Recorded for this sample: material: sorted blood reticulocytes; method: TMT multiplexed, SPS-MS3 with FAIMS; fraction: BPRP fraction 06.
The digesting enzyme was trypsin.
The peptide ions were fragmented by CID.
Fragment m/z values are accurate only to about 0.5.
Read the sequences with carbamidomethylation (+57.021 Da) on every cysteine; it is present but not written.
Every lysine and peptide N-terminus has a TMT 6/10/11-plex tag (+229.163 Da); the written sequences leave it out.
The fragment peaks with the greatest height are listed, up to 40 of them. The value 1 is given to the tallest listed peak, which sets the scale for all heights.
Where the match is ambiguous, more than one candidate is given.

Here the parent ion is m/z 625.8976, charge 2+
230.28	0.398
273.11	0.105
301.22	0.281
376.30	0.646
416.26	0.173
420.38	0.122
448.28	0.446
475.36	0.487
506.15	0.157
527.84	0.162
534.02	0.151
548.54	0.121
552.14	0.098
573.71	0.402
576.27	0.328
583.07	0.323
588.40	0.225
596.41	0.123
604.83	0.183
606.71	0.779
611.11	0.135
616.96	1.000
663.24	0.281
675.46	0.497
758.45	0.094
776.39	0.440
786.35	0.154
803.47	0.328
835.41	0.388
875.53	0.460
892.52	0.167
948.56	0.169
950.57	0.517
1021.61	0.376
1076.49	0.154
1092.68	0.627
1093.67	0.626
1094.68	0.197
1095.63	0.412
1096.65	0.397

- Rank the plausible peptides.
  AFQSLVK
Confidence: 0.99
Alternatives: nothing close

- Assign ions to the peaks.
  616.96 -> p-H2O^2, 376.30 -> y1, 950.57 -> y6, 675.46 -> y4, 475.36 -> y2, 875.53 -> b6, 448.28 -> b2, 776.39 -> b5, 576.27 -> b3, 803.47 -> y5, 663.24 -> b4, 301.22 -> b1, 588.40 -> y3, 420.38 -> a2, 273.11 -> a1, 758.45 -> b5-H2O